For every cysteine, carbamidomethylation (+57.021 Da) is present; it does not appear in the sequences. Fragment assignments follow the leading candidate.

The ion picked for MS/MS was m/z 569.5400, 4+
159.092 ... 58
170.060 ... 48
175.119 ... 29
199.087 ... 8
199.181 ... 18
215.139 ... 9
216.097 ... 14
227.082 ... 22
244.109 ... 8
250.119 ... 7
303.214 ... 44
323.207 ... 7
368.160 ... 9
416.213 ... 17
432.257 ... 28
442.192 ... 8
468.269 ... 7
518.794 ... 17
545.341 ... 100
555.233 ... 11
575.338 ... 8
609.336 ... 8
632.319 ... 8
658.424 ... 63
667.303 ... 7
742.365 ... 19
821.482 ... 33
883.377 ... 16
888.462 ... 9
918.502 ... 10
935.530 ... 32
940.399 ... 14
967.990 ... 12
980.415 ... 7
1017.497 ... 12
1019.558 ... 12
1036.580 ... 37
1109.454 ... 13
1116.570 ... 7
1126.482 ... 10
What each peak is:
* 545.341 = y4+
* 658.424 = y5+
* 159.092 = imm(W)
* 303.214 = y2+
* 1036.580 = y8+
* 821.482 = y6+
* 935.530 = y7+
* 175.119 = y1+
* 432.257 = y3+
* 518.794 = y8++
* 216.097 = internal-TN
* 1109.454 = b11-NH3+
* 967.990 = y17++
* 1019.558 = y8-NH3+
* 555.233 = b11-NH3++
* 1126.482 = b11+
* 918.502 = y7-NH3+
* 215.139 = internal-IT
* 575.338 = y9++
* 244.109 = b2+
* 468.269 = y7++
* 323.207 = internal-PPK
* 980.415 = b10-NH3+
Match: WGPPKDDGGSEITNYILEKR (firm)
Modifications: none; Formula: C101H155N27O33; Monoisotopic mass: 2274.1281 Da; Precursor error: +1.2 ppm; Explained intensity: 71%; Measured neutral mass: 2274.131 Da; Order taken from the database: W1-G2, P4-E11

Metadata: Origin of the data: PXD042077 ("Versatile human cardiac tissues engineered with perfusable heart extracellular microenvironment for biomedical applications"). The sample material stems from Sus scrofa domesticus. Recorded for this sample: material: decellularized heart extracellular matrix hydrogel. Proteins were subjected to digestion with trypsin. The mass spectrometer used was Q Exactive HF, with HCD as the fragmentation method.